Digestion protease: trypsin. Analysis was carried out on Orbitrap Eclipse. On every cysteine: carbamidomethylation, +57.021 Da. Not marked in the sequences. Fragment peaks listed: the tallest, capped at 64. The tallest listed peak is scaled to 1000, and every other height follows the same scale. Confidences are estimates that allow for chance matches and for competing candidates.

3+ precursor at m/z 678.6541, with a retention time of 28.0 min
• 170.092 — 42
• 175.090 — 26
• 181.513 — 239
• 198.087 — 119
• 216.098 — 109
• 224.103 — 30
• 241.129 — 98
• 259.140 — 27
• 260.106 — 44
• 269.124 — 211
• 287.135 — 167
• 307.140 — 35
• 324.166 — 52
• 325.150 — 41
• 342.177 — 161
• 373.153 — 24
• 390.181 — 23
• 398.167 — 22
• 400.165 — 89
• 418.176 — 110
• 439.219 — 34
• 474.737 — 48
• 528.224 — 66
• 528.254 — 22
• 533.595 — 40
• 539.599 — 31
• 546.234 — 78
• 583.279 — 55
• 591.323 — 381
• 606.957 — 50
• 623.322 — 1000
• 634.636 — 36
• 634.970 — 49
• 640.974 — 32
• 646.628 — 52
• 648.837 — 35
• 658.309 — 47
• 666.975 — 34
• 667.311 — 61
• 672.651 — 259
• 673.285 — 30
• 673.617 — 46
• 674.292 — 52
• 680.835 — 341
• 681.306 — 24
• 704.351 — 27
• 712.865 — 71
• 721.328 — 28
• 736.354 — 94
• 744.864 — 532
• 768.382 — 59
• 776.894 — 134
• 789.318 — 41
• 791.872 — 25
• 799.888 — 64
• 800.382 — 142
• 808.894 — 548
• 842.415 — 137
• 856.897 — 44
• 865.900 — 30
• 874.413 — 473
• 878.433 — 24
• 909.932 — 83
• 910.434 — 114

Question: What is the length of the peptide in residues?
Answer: It has 19 residues.

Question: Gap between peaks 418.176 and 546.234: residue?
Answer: The peaks are 128.058 apart, matching glutamine (Q) with residue mass 128.059.

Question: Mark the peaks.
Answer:
  721.328 y6
  439.219 y7^2
  474.737 y8^2
  623.322 y11^2
  680.835 y12^2
  744.864 y13^2
  808.894 y14^2
  874.413 y15^2
  909.932 y16^2
  606.957 y16^3
  216.098 b3
  287.135 b4
  418.176 b5
  546.234 b6
  674.292 b7
  789.318 b8
  591.323 y11-64^2
  648.837 y12-64^2
  712.865 y13-64^2
  736.354 y13-17^2
  776.894 y14-64^2
  799.888 y14-18^2
  800.382 y14-17^2
  842.415 y15-64^2
  865.900 y15-17^2
  198.087 b3-18
  269.124 b4-18
  400.165 b5-18
  528.224 b6-18
  259.140 a4
  390.181 a5
  672.651 parent-18^3
  260.106 internal MQ
  910.434 y16^2+i

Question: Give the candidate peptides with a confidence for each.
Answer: GGTAMQQDPSLARPM[+15.9949]TSNR
Confidence in the match: 99%
Could also be: none close